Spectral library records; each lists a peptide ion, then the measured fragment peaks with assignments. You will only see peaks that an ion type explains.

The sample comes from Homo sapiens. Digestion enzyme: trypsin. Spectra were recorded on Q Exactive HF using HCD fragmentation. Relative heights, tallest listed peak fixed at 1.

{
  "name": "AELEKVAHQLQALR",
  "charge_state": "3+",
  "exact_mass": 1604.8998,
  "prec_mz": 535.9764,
  "msms": [[173.092,1.00,"a2"],[175.119,0.42,"y1"],[201.087,0.85,"b2"],[359.240,0.23,"y3"],[487.299,0.38,"y4"],[600.383,0.57,"y5"],[728.441,0.51,"y6"],[865.500,0.32,"y7"],[878.472,0.11,"b8"],[936.537,0.54,"y8"],[1035.605,0.21,"y9"]]
}
Estimated confidence: 99%

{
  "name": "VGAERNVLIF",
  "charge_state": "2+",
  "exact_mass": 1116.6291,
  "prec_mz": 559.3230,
  "msms": [[120.081,0.57,"F immonium"],[129.102,0.16,"a2"],[157.097,0.07,"b2"],[166.086,0.36,"y1"],[199.181,0.09,"int. LI-CO"],[227.176,0.05,"int. LI"],[279.170,0.14,"y2"],[599.325,0.06,"a6"],[627.321,0.34,"b6"],[698.395,0.28,"a7"],[726.389,0.64,"b7"],[811.478,0.44,"a8"],[839.473,1.00,"b8"],[924.562,0.17,"a9"],[952.557,0.16,"b9"],[1018.565,0.07,"y9"]]
}
Estimated confidence: 99%